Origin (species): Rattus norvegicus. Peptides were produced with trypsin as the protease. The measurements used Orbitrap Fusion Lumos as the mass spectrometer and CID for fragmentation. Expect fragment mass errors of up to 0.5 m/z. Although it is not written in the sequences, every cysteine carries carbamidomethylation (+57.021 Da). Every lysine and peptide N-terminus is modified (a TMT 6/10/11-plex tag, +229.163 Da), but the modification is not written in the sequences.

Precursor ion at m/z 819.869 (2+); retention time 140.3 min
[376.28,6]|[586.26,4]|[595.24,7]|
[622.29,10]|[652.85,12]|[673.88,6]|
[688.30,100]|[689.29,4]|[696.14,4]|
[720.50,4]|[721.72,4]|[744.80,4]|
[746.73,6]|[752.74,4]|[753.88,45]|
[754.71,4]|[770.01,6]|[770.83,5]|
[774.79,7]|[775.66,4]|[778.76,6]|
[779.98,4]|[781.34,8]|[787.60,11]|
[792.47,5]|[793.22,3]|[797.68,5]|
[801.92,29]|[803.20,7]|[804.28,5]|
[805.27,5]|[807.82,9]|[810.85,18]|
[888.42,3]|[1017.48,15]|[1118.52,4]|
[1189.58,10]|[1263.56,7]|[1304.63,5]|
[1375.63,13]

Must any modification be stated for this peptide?
The answer is no.

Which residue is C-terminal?
That is asparagine (N).

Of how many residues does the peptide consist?
It contains 13 residues.

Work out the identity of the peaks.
{"y6": 622.29, "b5": 787.60, "b6": 888.42, "b7": 1017.48, "b8": 1118.52, "b9": 1189.58, "b10": 1304.63, "b11": 1375.63, "y12-NH3": 1263.56, "a4": 688.30, "prec-H2O++": 810.85}

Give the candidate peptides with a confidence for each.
{"ELEDATETADAMN": "99%"}

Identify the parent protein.
Myosin-9 (Myh9, Q62812), residues 1900 to 1912.

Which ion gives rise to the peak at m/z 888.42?
m/z 888.42 corresponds to b6, i.e. the first 6 residues (ELEDAT), charge 1+.